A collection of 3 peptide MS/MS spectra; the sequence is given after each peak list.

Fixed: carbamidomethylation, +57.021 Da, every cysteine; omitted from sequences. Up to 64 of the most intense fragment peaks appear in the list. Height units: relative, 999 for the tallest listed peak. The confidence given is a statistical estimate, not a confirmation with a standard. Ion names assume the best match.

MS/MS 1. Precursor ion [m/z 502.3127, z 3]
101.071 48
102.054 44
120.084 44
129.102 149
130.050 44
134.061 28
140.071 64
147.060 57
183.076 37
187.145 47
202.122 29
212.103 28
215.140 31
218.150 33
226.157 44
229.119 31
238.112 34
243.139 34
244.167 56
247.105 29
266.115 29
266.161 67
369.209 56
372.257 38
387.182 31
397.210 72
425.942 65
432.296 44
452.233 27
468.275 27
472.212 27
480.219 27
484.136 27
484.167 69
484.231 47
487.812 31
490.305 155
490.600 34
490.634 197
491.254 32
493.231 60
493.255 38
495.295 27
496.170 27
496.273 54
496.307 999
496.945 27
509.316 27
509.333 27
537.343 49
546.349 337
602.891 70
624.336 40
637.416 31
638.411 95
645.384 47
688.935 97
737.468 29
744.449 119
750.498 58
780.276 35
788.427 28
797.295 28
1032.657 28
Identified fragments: a1 = 101.07, imm(E) = 102.05, y1-H2O = 129.10, a2 = 202.12, b2-H2O = 212.10, int VE = 229.12, y2 = 244.17, int KH = 266.16, y3 = 372.26, b4-NH3 = 397.21, y11^3 = 425.94, y7^2 = 432.30, y8-H2O^2 = 487.81, b5-H2O = 495.30, b5-NH3 = 496.27, parent-H2O^3 = 496.31, y4 = 509.32, y9-H2O^2 = 537.34, y9^2 = 546.35, y10^2 = 602.89, b6-H2O = 624.34, y5 = 637.42, y11^2 = 638.41, y12^2 = 688.94, y6 = 750.50
Assignment: QTALVELLKHKPK (0.99)
Mass error: +1.7 ppm; Bond coverage: 10 of 12; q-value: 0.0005; Residues the ladder does not order: V5-E6, P12-K13

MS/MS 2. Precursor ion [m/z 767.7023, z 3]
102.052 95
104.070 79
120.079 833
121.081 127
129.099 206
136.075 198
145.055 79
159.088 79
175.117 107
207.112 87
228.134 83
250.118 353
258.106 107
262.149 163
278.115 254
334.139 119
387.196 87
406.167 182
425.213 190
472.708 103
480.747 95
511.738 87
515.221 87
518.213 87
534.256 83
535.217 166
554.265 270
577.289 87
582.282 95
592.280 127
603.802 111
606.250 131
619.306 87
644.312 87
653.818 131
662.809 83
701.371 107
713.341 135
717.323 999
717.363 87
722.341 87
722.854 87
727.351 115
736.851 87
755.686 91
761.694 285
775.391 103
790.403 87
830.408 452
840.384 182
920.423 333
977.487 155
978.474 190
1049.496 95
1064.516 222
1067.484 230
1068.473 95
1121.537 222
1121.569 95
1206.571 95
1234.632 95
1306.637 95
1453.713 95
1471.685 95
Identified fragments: imm(F) = 120.08, imm(F) isotope = 121.08, imm(Y) = 136.08, y1 = 175.12, a2 = 250.12, y2 = 262.15, b2 = 278.12, int DAF = 334.14, b3 = 406.17, y3 = 425.21, b4 = 535.22, y4 = 554.27, b10-NH3^2 = 582.28, b5 = 606.25, b11^2 = 619.31, b12-H2O^2 = 653.82, b12^2 = 662.81, y5 = 717.32, b13-H2O^2 = 727.35, parent-H2O^3 = 761.69, y6 = 830.41, b8 = 920.42, y7 = 977.49, y8 = 1064.52, b9 = 1067.48, y9 = 1121.54, y10 = 1234.63, b13 = 1471.69
Assignment: NYQEAKDAFLGSFLYEYSR (0.99)
Mass error: +4.4 ppm; Bond coverage: 15 of 18; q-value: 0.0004; Residues the ladder does not order: N1-Y2, K6-A8

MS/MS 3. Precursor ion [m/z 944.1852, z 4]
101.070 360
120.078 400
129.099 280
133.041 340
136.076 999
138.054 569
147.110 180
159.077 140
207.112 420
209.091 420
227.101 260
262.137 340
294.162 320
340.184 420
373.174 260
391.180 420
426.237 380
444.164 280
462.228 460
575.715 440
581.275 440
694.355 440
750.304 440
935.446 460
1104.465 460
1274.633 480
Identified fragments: imm(Q) = 101.07, imm(F) = 120.08, imm(C(cam)) = 133.04, imm(Y) = 136.08, y1 = 147.11, int PE-H2O = 209.09, int PE = 227.10, y2 = 262.14, b2 = 294.16, int PEL = 340.18, y3-H2O = 373.17, y3 = 391.18, y9-NH3^2 = 575.72, b9^2 = 581.28, b11^2 = 694.36, y6 = 750.30, b7 = 935.45, b10 = 1274.63
Assignment: RHPYFYAPELLYYANKYNGVFQECCQAEDK (0.90)
Mass error: +1.0 ppm; Bond coverage: 9 of 29; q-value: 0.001; Residues the ladder does not order: R1-H2, P3-A7, P8-E9, Y12-C24, C25-A27

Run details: The sample was obtained from Homo sapiens. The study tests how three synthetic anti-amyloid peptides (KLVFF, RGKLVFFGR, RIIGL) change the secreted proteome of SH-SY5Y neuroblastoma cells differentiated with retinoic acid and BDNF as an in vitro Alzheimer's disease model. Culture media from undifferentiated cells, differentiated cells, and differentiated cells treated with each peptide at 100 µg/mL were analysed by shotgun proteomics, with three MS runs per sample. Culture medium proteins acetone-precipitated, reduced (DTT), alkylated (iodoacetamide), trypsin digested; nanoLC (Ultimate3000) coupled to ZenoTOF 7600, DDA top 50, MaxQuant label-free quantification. The sample was digested using trypsin. Fragmentation used: HCD.